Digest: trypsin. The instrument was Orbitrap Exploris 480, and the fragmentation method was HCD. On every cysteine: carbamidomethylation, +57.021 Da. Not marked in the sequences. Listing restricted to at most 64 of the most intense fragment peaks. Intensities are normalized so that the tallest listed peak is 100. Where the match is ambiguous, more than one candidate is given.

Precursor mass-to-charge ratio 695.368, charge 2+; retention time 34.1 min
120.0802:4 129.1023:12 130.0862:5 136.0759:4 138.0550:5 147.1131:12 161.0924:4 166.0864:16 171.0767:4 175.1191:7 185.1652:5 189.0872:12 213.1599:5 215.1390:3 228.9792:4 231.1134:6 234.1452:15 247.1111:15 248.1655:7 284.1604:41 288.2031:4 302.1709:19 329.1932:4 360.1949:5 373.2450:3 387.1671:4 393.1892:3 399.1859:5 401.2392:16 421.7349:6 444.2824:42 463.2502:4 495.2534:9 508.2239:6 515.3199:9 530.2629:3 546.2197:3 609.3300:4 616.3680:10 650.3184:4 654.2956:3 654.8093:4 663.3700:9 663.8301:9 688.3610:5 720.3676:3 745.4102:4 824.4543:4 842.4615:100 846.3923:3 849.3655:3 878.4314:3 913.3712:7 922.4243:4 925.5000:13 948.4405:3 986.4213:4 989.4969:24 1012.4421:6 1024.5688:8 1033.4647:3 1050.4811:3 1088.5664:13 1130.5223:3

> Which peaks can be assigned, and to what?
ion	m/z
y1 +K	147.1131
y2 +S	234.1452
y4 +PI	444.2824
y5 +A	515.3199
y6 +T	616.3680
y7 +E	745.4102
y8 +P	842.4615
y8(2+)	421.7349
y9 +M(ox)	989.4969
y9(2+)	495.2534
y10 +V	1088.5664
b2 +ST	189.0872
b3 +I	302.1709
b4 +V	401.2392
y1-H2O	129.1023
y1-NH3	130.0862
y8-H2O	824.4543
y9-CH4SO	925.5000
y9-CH4SO(2+)	463.2502
y10-CH4SO	1024.5688
b2-H2O	171.0767
b3-H2O	284.1604
b5-H2O	530.2629
a2	161.0924
a4	373.2450
p-CH4SO(2+)	663.3700
int. IV-CO	185.1652
int. IV	213.1599
int. TI	215.1390
int. VM(ox)	247.1111
int. IVM(ox)	360.1949
int. PETA	399.1859

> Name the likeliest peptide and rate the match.
STIVM(ox)PETAPISK, 0.99

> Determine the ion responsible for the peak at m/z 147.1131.
That's y1 at m/z 147.1131, in other words the last residue (K), charge 1+.

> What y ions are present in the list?
y1, y2, y4, y5, y6, y7, y8, y9 and y10.

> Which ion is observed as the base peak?
Peak at m/z 842.4615, assigned y8: the last 8 residues (PETAPISK), charge 1+.

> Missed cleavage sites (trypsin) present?
The peptide contains none.